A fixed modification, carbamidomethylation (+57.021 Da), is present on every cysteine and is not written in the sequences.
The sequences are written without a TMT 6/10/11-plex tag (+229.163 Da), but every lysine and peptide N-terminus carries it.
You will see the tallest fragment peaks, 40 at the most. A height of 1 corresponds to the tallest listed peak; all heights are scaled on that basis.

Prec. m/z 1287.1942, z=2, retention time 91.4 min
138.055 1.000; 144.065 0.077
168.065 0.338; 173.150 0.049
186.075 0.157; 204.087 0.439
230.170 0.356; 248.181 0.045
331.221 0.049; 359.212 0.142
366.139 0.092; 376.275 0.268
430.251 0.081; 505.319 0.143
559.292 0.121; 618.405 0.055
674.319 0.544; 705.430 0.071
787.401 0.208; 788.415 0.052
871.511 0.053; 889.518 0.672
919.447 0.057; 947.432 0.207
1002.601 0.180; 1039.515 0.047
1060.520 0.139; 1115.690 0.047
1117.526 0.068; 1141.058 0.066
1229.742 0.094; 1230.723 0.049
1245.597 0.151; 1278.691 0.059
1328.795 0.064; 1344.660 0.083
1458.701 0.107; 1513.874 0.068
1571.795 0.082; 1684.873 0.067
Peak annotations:
y1 +K: 376.275
y2 +E: 505.319
y3 +I: 618.405
y4 +S: 705.430
y6 +PS: 889.518
y7 +L: 1002.601
y8 +I: 1115.690
y10 +VN: 1328.795
y12 +GQ: 1513.874
b1 +E: 359.212
b2 +A: 430.251
b3 +E: 559.292
b4 +D: 674.319
b5 +I: 787.401
b6 +C: 947.432
b7 +I: 1060.520
b8 +G: 1117.526
b9 +Q: 1245.597
b10 +V: 1344.660
b11 +N: 1458.701
b12 +I: 1571.795
b13 +L: 1684.873
y6-H2O: 871.511
a1: 331.221
prec-NH3 2+: 1278.691
intact tag: 230.170
Best hit: EAEDICIGQVNILPSSIEK
Match confidence: very strong, 99%
Formula: C106[13C]8H191N25[15N]2O37S | Monoisotopic mass: 2572.3824 Da | Error: -3.3 ppm | Matched intensity: 61% | From protein: Complement C3 (C3, A0A8C0NYP3) | Neutral mass: 2572.374 Da | Order not fixed by the main ion series: P14-S15

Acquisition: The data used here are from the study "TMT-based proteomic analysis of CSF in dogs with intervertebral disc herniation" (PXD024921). This one is from Canis lupus familiaris. The sample: material: cerebrospinal fluid; multiplexed groups: intervertebral disc herniation and healthy control, with pooled internal standard. The peptides come from proteins digested with trypsin. Analysis was carried out on Q Exactive Plus.